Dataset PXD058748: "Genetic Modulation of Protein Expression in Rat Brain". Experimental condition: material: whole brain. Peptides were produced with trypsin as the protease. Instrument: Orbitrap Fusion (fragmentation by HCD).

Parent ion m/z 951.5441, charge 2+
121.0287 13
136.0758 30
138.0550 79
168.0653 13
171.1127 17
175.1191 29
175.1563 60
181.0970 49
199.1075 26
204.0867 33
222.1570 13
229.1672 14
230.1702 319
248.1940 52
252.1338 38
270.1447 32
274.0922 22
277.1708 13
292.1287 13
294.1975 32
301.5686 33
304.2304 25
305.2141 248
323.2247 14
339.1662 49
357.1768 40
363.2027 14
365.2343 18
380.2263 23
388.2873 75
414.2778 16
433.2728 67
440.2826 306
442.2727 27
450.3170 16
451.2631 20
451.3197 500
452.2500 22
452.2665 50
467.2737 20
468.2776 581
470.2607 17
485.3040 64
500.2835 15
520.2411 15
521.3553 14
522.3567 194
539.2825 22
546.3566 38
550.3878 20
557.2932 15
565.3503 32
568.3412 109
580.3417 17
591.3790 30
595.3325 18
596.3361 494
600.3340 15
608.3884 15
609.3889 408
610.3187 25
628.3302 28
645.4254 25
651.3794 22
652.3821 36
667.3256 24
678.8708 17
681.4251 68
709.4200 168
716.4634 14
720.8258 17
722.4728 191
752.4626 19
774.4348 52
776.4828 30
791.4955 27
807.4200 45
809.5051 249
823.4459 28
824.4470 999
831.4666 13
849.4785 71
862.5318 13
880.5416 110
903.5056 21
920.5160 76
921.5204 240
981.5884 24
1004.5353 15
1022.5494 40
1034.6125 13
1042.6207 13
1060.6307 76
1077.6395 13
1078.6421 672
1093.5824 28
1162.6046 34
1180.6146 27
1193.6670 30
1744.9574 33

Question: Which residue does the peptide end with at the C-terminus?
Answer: That is lysine (K).

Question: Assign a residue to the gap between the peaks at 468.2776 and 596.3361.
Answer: The gap amounts to 128.0585; the matching residue is glutamine (Q) at residue mass 128.0586.

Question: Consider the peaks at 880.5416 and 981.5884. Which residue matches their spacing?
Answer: Subtraction gives 101.0468, which matches the residue mass of threonine (T) (101.0477).

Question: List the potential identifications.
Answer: (tmtpro)-YQLDPTASISAK(tmtpro), 0.99

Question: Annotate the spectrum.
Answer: imm. Y = 136.0758, internal PT-CO = 171.1127, internal PT-H2O = 181.0970, internal PT = 199.1075, internal PTA-H2O = 252.1338, internal PTA = 270.1447, tag ion = 305.2141, internal QLD = 357.1768, a1 = 440.2826, y1 = 451.3197, b1 = 468.2776, internal PTASI = 470.2607, y2 = 522.3567, internal PTASIS = 557.2932, a2 = 568.3412, y3-H2O = 591.3790, b2 = 596.3361, y3 = 609.3889, a3 = 681.4251, b3 = 709.4200, y4 = 722.4728, y5-H2O = 791.4955, b4-NH3 = 807.4200, y5 = 809.5051, b4 = 824.4470, y6-H2O = 862.5318, y6 = 880.5416, y7 = 981.5884, b6-H2O = 1004.5353, b6 = 1022.5494, y8-H2O = 1060.6307, y8 = 1078.6421, b7 = 1093.5824, b8-H2O = 1162.6046, b8 = 1180.6146, y9 = 1193.6670

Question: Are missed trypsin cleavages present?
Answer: No missed cleavages.

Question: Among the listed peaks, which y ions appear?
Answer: y1, y2, y3, y4, y5, y6, y7, y8 and y9.

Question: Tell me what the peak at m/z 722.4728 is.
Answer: The peak at m/z 722.4728 comes from y4, that is, the last 4 residues (ISAK), charge 1+.

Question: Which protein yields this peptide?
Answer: Non-selective voltage-gated ion channel VDAC2 (Vdac2, P81155), residues 237 to 248 (not unique: other genes encoding it, 2).